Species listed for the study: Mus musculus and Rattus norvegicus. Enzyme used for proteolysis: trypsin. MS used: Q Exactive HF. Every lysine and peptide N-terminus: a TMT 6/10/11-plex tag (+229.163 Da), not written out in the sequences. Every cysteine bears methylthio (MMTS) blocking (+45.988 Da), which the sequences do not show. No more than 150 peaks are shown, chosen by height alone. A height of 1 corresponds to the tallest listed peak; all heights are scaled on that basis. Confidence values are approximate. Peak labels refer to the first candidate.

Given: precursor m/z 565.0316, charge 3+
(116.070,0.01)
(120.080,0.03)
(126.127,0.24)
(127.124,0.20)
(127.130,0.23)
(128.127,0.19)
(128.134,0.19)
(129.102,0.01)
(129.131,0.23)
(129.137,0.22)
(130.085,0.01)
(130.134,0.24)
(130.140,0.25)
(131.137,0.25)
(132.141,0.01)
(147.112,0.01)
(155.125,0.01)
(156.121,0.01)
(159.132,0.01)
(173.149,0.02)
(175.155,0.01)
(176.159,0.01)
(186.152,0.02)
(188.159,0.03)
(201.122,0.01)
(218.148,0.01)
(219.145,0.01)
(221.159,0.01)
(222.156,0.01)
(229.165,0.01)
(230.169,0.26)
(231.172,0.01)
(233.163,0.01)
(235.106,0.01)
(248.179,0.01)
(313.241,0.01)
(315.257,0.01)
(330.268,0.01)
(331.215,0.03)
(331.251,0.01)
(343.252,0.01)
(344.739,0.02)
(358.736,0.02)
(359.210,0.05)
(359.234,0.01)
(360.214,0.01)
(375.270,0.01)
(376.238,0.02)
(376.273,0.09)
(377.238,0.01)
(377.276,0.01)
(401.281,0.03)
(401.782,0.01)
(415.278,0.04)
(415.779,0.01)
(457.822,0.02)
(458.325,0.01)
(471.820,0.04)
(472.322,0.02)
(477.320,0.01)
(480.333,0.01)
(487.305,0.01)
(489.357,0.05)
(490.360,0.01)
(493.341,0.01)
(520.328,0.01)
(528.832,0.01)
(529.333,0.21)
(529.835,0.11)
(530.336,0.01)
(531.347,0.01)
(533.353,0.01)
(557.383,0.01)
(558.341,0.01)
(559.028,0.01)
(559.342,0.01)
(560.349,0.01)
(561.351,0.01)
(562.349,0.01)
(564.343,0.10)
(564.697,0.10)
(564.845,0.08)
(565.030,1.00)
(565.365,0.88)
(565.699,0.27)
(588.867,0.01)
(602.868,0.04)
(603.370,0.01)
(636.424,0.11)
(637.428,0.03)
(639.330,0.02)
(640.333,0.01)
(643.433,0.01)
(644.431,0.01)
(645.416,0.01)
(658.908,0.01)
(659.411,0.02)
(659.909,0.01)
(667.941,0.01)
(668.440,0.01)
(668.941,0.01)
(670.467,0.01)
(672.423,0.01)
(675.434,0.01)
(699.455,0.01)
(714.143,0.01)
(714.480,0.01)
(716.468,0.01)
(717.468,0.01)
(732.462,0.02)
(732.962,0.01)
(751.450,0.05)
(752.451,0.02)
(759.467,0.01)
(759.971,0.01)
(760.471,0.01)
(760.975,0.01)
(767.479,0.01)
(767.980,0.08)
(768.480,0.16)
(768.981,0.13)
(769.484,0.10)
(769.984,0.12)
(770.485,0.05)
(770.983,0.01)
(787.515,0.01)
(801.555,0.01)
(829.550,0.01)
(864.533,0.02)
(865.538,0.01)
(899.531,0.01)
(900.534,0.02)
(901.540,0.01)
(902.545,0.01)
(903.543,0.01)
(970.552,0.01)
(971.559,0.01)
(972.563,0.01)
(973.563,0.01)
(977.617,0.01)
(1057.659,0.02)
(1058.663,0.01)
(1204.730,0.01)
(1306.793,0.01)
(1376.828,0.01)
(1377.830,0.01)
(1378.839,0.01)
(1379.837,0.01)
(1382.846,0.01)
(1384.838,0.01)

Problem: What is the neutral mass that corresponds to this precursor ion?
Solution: Applying (m/z − 1.00728) × 3 yields 1692.073 Da.

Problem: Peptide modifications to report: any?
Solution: Modifications to report: none.

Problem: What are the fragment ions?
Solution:
- y1+, 376.27
- y2+, 489.36
- y3+, 636.42
- y4+, 751.45
- y5+, 864.53
- y6+, 977.62
- y7++, 667.94
- b1+, 359.21
- b2+, 716.47
- b2++, 358.74
- b3+, 829.55
- b3++, 415.28
- b4++, 471.82
- b5+, 1057.66
- b5++, 529.33
- b6+, 1204.73
- b6++, 602.87
- b7++, 659.41
- b5-H2O++, 520.33
- a1+, 331.22
- a3+, 801.56
- precursor-H2O+++, 559.03
- precursor+++, 565.03
- int KLLD, 699.46
- imm F, 120.08
- tag ion, 230.17
- tag reporter, 126.13
- tag reporter, 127.12
- tag reporter, 127.13
- tag reporter, 128.13
- tag reporter, 128.13
- tag reporter, 129.13
- tag reporter, 129.14
- tag reporter, 130.13
- tag reporter, 130.14
- tag reporter, 131.14
- tag reporter iso1, 132.14
- tag ion iso1, 231.17
- b1+ iso1, 360.21
- y1+ iso1, 377.28
- b3++ iso1, 415.78
- b4++ iso1, 472.32
- y2+ iso1, 490.36
- b5++ iso1, 529.84
- b5++ iso2, 530.34
- precursor+++ iso1, 565.37
- precursor+++ iso2, 565.70
- b6++ iso1, 603.37
- y3+ iso1, 637.43
- b7++ iso1, 659.91
- y7++ iso1, 668.44
- y7++ iso2, 668.94
- b2+ iso1, 717.47
- y4+ iso1, 752.45
- y5+ iso1, 865.54
- b5+ iso1, 1058.66

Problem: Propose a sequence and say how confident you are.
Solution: EKLLDFIK
Confidence in the match: 99%

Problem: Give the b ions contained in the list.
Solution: b1, b2, b3, b4, b5, b6 and b7.

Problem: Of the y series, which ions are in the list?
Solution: y1, y2, y3, y4, y5, y6 and y7.

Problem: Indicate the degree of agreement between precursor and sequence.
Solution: The error is -3.8 ppm relative to the theoretical m/z of 565.0338.